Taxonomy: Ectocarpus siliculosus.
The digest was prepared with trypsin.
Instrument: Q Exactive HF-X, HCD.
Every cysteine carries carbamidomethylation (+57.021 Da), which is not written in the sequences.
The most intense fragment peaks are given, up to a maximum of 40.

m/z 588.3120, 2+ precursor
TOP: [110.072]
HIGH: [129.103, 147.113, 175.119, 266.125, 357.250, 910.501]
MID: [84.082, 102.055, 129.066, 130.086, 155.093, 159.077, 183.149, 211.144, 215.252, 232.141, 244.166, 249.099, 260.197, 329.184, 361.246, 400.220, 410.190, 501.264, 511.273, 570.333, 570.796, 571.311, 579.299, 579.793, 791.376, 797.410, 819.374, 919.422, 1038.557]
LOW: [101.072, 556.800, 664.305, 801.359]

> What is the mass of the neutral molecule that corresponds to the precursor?
It comes to 1174.609 Da, via (m/z − 1.00728) × 2.

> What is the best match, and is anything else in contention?
HQLESSHPLK
How sure: confident, 99%

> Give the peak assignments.
147.113 y1
260.197 y2
357.250 y3
797.410 y7
910.501 y8
1038.557 y9
266.125 b2
819.374 b7
410.190 b7++
129.103 y1-H2O
130.086 y1-NH3
511.273 y9-NH3++
249.099 b2-NH3
664.305 b6-H2O
801.359 b7-H2O
791.376 a7
579.793 precursor-NH3++
183.149 int. PL-CO
211.144 int. PL
84.082 immonium K-NH3
101.072 immonium Q
102.055 immonium E
110.072 immonium H

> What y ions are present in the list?
y1, y2, y3, y7, y8 and y9.

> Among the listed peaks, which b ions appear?
b2 and b7.

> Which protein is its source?
Transcriptional repressor Tup1 N-terminal domain-containing protein (Esi_0013_0143, D8LEC5), residues 145 to 154.

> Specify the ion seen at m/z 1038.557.
The ion y9 gives the peak at m/z 1038.557; it corresponds to the last 9 residues (QLESSHPLK), charge 1+.